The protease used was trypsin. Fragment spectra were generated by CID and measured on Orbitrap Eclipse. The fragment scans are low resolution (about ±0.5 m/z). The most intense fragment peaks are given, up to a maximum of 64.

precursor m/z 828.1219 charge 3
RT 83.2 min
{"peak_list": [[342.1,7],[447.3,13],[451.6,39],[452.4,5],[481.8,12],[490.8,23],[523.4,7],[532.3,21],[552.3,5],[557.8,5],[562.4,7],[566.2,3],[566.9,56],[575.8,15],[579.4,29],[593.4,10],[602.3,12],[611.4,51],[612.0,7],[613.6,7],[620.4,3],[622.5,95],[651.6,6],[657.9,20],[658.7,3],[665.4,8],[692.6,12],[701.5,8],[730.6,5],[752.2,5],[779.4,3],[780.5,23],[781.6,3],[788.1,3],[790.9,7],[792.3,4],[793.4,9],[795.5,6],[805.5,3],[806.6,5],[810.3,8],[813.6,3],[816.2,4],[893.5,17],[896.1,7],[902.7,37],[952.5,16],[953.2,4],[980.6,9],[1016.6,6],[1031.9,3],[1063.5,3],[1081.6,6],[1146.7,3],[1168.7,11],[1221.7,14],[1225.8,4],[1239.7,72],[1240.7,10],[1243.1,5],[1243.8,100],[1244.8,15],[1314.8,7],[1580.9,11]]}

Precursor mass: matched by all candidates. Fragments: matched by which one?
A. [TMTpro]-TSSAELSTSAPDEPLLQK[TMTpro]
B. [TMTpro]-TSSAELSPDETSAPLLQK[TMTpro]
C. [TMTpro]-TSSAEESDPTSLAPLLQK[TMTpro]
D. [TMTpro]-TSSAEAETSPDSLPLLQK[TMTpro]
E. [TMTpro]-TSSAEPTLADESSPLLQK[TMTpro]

A, namely [TMTpro]-TSSAELSTSAPDEPLLQK[TMTpro]. Matching the b and y ions to the spectrum gives 23 for A, 13 for B, 9 for C, 18 for D and 9 for E.

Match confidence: near certain
Peak annotations: 579.4 = y2, 692.6 = y3, 805.5 = y4, 902.7 = y5, 1146.7 = y7, 1243.8 = y8, 622.5 = y8++, 1314.8 = y9, 657.9 = y9++, 701.5 = y10++, 752.2 = y11++, 795.5 = y12++, 651.6 = b4, 780.5 = b5, 893.5 = b6, 447.3 = b6++, 980.6 = b7, 490.8 = b7++, 1081.6 = b8, 1168.7 = b9, 1239.7 = b10, 620.4 = b10++, 1580.9 = b13, 790.9 = b13++, 896.1 = b15++, 1016.6 = b17++, 1225.8 = y8-H2O, 575.8 = b9-H2O++, 1221.7 = b10-H2O, 611.4 = b10-H2O++, 451.6 = y1 or y5++, 952.5 = b16++ or y15++, 781.6 = b5 iso1, 1240.7 = b10 iso1, 1244.8 = y8 iso1